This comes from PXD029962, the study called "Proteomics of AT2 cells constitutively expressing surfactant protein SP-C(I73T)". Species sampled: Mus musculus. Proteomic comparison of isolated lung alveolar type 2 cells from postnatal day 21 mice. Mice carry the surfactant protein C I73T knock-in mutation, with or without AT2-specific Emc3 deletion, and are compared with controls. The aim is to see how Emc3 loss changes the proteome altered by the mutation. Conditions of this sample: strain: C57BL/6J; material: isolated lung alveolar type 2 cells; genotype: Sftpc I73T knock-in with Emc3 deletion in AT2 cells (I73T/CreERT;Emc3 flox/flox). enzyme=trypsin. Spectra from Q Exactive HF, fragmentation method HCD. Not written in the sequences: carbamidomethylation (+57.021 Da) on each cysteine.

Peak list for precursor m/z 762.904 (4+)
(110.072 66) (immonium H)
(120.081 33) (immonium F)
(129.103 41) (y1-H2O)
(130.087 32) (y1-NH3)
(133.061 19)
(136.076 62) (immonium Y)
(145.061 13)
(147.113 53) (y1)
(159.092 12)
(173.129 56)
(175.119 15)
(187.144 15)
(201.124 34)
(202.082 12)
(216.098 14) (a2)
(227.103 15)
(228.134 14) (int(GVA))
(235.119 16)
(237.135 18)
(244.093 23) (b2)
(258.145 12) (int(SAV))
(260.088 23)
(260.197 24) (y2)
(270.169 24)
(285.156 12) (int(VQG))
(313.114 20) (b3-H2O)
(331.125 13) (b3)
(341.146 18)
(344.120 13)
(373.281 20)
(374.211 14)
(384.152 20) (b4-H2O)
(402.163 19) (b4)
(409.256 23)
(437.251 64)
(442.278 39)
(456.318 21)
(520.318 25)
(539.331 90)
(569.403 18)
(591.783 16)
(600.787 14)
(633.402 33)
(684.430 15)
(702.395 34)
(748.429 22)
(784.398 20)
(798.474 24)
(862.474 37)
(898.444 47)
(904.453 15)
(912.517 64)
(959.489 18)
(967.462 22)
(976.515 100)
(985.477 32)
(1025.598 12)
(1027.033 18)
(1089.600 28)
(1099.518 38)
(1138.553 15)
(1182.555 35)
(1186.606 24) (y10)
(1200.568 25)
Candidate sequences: {"DQSAVVVQGLPEGVAFKHPEHYDLATLK": "60%"}